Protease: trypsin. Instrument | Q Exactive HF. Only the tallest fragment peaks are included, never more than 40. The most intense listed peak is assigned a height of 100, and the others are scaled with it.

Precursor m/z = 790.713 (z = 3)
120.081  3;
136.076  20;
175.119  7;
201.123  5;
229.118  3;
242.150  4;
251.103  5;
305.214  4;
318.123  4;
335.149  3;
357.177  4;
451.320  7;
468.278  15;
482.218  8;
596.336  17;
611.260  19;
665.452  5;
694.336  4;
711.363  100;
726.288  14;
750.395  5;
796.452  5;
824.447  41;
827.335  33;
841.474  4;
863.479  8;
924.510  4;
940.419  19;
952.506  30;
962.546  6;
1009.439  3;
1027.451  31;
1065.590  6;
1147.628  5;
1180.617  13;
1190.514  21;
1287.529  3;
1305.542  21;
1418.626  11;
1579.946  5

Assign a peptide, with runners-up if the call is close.
[TMTpro]-YQDLQLDYSLTDEFC[Carbamidomethyl]R
Probability: 99%

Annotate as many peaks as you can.
y1 (175.119); y2 (335.149); y3 (482.218); y4 (611.260); y5 (726.288); y6 (827.335); y7 (940.419); y8 (1027.451); y9 (1190.514); y10 (1305.542); y11 (1418.626); b1 (468.278); b2 (596.336); b3 (711.363); b4 (824.447); b5 (952.506); b6 (1065.590); b7 (1180.617); y2-NH3 (318.123); y8-H2O (1009.439); y10-H2O (1287.529); b3-NH3 (694.336); a4 (796.452); a5 (924.510); internal SL (201.123); internal DL (229.118); internal LQ (242.150); internal YS (251.103); internal QDL (357.177); immonium F (120.081); immonium Y (136.076); intact tag (305.214)

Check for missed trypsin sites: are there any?
It has none.